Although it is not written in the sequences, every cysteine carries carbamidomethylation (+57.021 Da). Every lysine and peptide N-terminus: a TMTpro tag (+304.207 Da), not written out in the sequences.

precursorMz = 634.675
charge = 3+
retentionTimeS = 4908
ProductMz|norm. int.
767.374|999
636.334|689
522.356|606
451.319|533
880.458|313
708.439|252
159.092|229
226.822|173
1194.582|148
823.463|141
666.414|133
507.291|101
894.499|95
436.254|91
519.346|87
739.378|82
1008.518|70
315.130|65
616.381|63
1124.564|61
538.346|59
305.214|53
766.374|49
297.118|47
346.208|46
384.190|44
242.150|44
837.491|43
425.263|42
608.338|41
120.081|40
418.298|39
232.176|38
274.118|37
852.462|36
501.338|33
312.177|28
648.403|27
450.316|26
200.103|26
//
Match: MAEMIQADWAK
Match probability: 0.99
Mods: only the fixed ones; Chemical formula: C72[13C]14H138N16[15N]4O23S2; Measured neutral mass: 1901.003 Da; Order not shown by the fragments: none
Peak assignments: 451.319 y1; 522.356 y2; 708.439 y3; 823.463 y4; 894.499 y5; 436.254 b1; 507.291 b2; 636.334 b3; 767.374 b4; 880.458 b5; 1008.518 b6; 1194.582 b8; 346.208 y3-NH3(2+); 608.338 a3; 739.378 a4; 852.462 a5; 200.103 int(QA); 242.150 int(IQ); 315.130 int(QAD); 159.092 Imm-W; 305.214 whole tag
Likely co-fragmented peptide: ITFIDGDEGILLHR (3+), giving 312.177 y2; 425.263 y3; 519.346 b2; 538.346 y4; 666.414 b3; 837.491 y7; 1124.564 y10

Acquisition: Proteins were cut into peptides with trypsin. Tandem mass spectra were obtained on Orbitrap Fusion Lumos.